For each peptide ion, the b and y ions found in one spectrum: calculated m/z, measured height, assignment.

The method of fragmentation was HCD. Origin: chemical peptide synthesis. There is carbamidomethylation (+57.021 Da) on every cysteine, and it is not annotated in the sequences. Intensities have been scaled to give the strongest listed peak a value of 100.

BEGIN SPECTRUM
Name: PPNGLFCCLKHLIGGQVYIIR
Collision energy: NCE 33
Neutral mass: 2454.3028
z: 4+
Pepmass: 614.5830
Ion m/z	Abundance [%]	Annotation
175.119	16	y1
282.679	7	y4++
288.203	14	y2
401.287	38	y3
479.261	6	b5
564.350	100	y4
566.348	4	y10++
598.304	13	b16+++
626.330	8	b6
662.818	19	b11++
663.419	38	y5
719.360	41	b12++
775.902	14	b13++
804.413	10	b14++
832.924	12	b15++
835.482	6	y14++
896.953	37	b16++
905.520	29	y8
END SPECTRUM

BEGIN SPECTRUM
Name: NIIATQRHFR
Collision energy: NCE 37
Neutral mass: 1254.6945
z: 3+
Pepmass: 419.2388
Ion m/z	Abundance [%]	Annotation
175.119	44	y1
228.134	11	b2
308.177	2	y4++
322.187	15	y2
372.207	7	y5++
422.730	23	y6++
458.249	100	y7++
459.246	35	y3
514.791	90	y8++
571.333	7	y9++
615.347	1	y4
844.454	1	y6
915.491	3	y7
END SPECTRUM

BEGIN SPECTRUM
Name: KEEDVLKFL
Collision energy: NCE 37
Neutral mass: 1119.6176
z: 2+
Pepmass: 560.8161
Ion m/z	Abundance [%]	Annotation
132.102	12	y1
258.145	15	b2
279.170	76	y2
387.187	15	b3
407.265	29	y3
495.269	14	b8++
502.214	40	b4
520.349	6	y4
601.283	54	b5
714.367	100	b6
842.462	26	b7
989.530	4	b8
992.530	4	y8
END SPECTRUM

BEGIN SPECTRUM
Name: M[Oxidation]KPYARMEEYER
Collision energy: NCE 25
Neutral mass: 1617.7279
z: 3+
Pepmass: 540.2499
Ion m/z	Abundance [%]	Annotation
175.119	2	y1
276.138	9	b2
382.200	1	b6++
467.225	1	y3
506.729	1	y7++
512.241	1	b8++
536.254	1	b4
542.248	1	y8++
576.762	1	b9++
596.267	1	y4
623.780	2	y9++
658.294	1	b10++
672.306	100	y10++
722.815	2	b11++
725.310	1	y5
736.354	2	y11++
856.351	1	y6
END SPECTRUM

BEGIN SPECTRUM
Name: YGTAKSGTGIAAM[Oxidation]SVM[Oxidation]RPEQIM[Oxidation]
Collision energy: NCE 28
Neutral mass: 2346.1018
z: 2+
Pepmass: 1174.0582
Ion m/z	Abundance [%]	Annotation
393.177	22	b4
521.272	50	b5
608.304	57	b6
633.291	29	y5
766.373	35	b8
789.392	22	y6
936.479	57	b10
977.973	39	y18++
1007.516	53	b11
1034.993	49	b20++
1035.496	28	y8
1064.016	34	y20++
1078.553	30	b12
1091.535	100	b21++
1225.588	25	b13
1340.601	33	y11
1411.638	57	y12
END SPECTRUM

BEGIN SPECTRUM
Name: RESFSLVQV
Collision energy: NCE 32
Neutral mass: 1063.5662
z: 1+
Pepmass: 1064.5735
Ion m/z	Abundance [%]	Annotation
246.145	11	y2
286.151	53	b2
373.183	25	b3
520.251	18	b4
607.283	36	b5
720.367	37	b6
819.436	79	b7
947.495	100	b8
END SPECTRUM

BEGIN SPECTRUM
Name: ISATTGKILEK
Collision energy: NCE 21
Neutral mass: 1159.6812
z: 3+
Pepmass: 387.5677
Ion m/z	Abundance [%]	Annotation
147.113	3	y1
201.123	6	b2
276.155	1	y2
386.732	1	b8++
389.239	1	y3
394.747	2	y7++
445.271	9	y8++
480.790	25	y9++
502.324	1	y4
524.306	100	y10++
531.277	6	b6
630.419	1	y5
659.372	1	b7
687.440	2	y6
772.456	1	b8
788.488	4	y7
889.535	3	y8
END SPECTRUM

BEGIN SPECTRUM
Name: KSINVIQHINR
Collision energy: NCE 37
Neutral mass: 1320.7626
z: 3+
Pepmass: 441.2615
Ion m/z	Abundance [%]	Annotation
175.119	34	y1
216.134	4	b2
270.156	22	y4++
289.162	37	y2
329.218	5	b3
334.185	5	y5++
390.727	8	y6++
402.246	68	y3
440.262	2	y7++
443.261	7	b4
539.305	95	y4
542.330	27	b5
553.825	1	y9++
655.414	7	b6
667.363	100	y5
780.448	83	y6
783.472	3	b7
879.516	24	y7
993.559	47	y8
END SPECTRUM